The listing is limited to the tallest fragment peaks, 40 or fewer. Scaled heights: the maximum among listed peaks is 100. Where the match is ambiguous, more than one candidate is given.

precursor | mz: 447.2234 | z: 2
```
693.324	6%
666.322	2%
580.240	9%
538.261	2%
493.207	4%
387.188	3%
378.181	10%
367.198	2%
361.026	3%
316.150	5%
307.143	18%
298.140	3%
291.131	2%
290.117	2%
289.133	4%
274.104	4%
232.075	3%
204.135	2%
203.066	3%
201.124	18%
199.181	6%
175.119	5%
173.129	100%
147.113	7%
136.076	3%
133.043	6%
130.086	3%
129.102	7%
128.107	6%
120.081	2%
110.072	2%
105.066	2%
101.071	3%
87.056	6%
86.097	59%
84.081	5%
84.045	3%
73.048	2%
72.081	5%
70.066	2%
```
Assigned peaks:
y1 +K	147.113
y2 +C(+57.02)	307.143
y3 +A	378.181
y4 +D	493.207
y5 +S	580.240
y6 +L	693.324
b2 +SI	201.124
y1-H2O	129.102
y1-NH3	130.086
y2-H2O	289.133
y2-NH3	290.117
a2	173.129
internal SD	203.066
internal AC(+57.02)	232.075
internal SDA	274.104
internal LSD-H2O	298.140
internal LSD	316.150
internal LSDA	387.188
imm. K-NH3	84.081
imm. L/I	86.097
imm. C(cam)	133.043
Putative peptide: SILSDAC(+57.02)K
Confidence in the match: very high, 99%
Precursor mass error: -0.2 ppm; Intensity explained: 82%; Backbone bonds with an ion: 6 of 7; Protein match: Ribitol-5-phosphate cytidylyltransferase 1 (tarI1, Q99WW8); Protein positions: 190-197; Taxon: Staphylococcus aureus; Observed mass: 892.432 Da; Stretches of unproven order: S1-I2

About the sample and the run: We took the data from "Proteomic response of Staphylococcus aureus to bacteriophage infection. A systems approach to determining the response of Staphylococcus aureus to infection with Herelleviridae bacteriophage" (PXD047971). Source species: Staphylococcus aureus. Sample conditions: strain: SA191REV (sequence type 239); material: cells; medium: LB. Proteolysis: trypsin. The peptides were measured on Q Exactive HF.